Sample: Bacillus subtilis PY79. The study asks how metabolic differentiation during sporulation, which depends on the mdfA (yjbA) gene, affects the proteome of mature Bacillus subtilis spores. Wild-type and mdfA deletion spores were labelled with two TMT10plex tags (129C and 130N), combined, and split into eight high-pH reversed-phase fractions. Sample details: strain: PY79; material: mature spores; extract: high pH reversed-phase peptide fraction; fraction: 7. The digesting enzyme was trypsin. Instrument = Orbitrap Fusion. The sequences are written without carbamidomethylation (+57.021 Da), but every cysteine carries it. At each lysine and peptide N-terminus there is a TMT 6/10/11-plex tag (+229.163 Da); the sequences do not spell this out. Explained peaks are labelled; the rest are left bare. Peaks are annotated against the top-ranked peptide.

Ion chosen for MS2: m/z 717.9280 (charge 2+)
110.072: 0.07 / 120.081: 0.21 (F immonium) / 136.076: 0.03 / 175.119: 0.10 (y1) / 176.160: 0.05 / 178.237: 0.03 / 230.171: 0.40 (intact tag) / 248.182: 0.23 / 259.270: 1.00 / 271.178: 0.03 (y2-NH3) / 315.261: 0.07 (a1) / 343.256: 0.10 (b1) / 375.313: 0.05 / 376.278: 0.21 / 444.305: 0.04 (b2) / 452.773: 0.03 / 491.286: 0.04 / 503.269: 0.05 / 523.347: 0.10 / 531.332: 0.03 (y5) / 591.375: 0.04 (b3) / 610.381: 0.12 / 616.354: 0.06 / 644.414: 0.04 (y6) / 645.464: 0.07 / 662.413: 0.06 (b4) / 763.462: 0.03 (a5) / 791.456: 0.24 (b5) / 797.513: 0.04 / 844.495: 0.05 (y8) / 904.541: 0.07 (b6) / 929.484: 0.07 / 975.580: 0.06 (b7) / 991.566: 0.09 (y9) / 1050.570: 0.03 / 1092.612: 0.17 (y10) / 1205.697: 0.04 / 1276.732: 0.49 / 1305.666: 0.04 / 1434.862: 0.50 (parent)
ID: LTFAEIAATLR - confident
Calculated mass: 1433.8445 Da
Precursor error: -2.1 ppm
Intensity explained: 45%
Cleavages seen: 8 of 10
Protein match: Resolvase homolog YneB (yneB, Q45057)
Protein positions: 181-191
Stretches of unproven order: A8-L10